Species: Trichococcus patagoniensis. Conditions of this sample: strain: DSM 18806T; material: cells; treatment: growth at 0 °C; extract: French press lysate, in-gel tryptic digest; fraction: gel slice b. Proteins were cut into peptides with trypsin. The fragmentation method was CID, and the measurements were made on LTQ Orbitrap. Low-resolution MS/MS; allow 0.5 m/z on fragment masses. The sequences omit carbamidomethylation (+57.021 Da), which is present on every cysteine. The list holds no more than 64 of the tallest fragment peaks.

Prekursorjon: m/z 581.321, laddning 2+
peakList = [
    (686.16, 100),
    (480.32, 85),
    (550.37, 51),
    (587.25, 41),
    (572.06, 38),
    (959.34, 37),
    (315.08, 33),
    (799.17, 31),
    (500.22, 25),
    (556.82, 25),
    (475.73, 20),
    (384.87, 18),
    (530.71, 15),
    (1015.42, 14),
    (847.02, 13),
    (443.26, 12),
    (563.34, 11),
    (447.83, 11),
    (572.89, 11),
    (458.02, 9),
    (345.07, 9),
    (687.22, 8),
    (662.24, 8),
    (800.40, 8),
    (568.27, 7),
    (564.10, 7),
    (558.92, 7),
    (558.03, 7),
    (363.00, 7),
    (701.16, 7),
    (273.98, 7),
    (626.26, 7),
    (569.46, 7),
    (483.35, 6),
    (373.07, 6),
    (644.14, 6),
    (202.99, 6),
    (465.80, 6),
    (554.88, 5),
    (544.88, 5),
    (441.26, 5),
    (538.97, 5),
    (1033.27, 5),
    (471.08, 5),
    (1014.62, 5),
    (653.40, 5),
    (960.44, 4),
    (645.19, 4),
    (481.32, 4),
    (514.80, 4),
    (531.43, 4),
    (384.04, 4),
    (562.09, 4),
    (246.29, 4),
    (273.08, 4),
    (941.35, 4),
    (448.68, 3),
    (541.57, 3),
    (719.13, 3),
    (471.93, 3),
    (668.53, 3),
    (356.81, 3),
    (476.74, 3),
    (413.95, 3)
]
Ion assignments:
686.16	y7
480.32	y9(2+)
587.25	y6
572.06	parent-18(2+)
959.34	y9
315.08	y3
799.17	y8
500.22	y5
530.71	y10(2+)
1015.42	b10
443.26	y4
458.02	b4-18
345.07	b3-18
687.22	y7 13C
662.24	b6
363.00	b3
701.16	b7-18
644.14	b6-18
202.99	b2
960.44	y9 13C
941.35	y9-18
719.13	b7
Interpretation: TTCIVSGKPAK
Match confidence: 99%
Next best: -
Mods: only the fixed ones
Formula: C49H88N14O16S
Calculated mass: 1160.6223 Da
Intensity explained: 60%
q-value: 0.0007
Protein: Proline--tRNA ligase (proS, A0A2T5I971)
Residues: 460-470